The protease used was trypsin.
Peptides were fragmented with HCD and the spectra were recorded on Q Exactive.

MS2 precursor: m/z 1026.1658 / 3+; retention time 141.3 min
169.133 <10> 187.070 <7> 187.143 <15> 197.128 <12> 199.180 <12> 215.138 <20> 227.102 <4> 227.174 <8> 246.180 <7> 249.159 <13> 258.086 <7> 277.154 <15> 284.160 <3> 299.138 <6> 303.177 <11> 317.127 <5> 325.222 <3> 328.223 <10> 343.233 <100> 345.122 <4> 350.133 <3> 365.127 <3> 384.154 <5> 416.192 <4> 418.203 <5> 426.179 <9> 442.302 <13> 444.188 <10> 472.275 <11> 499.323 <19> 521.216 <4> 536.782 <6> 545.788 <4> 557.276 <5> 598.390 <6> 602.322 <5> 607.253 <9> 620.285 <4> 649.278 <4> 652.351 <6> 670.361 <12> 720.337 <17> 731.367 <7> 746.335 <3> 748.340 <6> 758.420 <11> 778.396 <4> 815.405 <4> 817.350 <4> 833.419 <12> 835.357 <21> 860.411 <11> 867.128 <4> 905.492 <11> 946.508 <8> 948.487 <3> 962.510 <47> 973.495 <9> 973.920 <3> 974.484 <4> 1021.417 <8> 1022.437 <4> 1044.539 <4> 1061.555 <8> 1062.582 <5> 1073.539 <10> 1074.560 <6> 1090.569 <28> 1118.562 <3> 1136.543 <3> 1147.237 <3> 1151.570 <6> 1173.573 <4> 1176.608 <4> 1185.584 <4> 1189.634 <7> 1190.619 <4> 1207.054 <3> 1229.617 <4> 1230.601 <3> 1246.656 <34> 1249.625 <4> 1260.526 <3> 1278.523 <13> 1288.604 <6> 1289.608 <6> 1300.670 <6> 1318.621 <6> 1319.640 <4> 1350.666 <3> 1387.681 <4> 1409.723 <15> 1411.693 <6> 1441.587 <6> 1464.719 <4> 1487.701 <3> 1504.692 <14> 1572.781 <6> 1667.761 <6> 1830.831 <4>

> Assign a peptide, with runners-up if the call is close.
1. ILPC[Carbamidomethyl]SVYLDGEAGEYYGVQGFC[Carbamidomethyl]VGVPVK (prob. 99%)

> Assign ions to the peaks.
{"169.133": "internal VP-CO", "187.070": "internal GE", "197.128": "internal VP", "199.180": "a_2", "227.174": "b_2", "246.180": "y_2", "249.159": "internal YL-CO", "277.154": "internal YL", "317.127": "internal C[Carbamidomethyl]VG", "325.222": "y_3-H2O", "343.233": "y_3", "345.122": "internal PC[Carbamidomethyl]S", "350.133": "internal GEY", "365.127": "internal GFC[Carbamidomethyl]", "384.154": "internal YYG", "416.192": "internal C[Carbamidomethyl]VGV", "442.302": "y_4", "444.188": "internal PC[Carbamidomethyl]SV", "499.323": "y_5", "545.788": "y_10++", "598.390": "y_6", "607.253": "internal PC[Carbamidomethyl]SVY", "652.351": "b_6-H2O", "670.361": "b_6", "720.337": "internal PC[Carbamidomethyl]SVYL", "758.420": "y_7", "815.405": "b_7-H2O", "833.419": "b_7", "905.492": "y_8", "946.508": "b_8", "962.510": "y_9", "1073.539": "y_10-NH3", "1090.569": "y_10", "1118.562": "b_10", "1189.634": "y_11", "1246.656": "y_12", "1288.604": "y_24-NH3++", "1318.621": "b_12", "1409.723": "y_13", "1504.692": "b_14", "1572.781": "y_14", "1667.761": "b_15", "1830.831": "b_16"}

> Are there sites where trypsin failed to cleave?
Missed cleavages: none.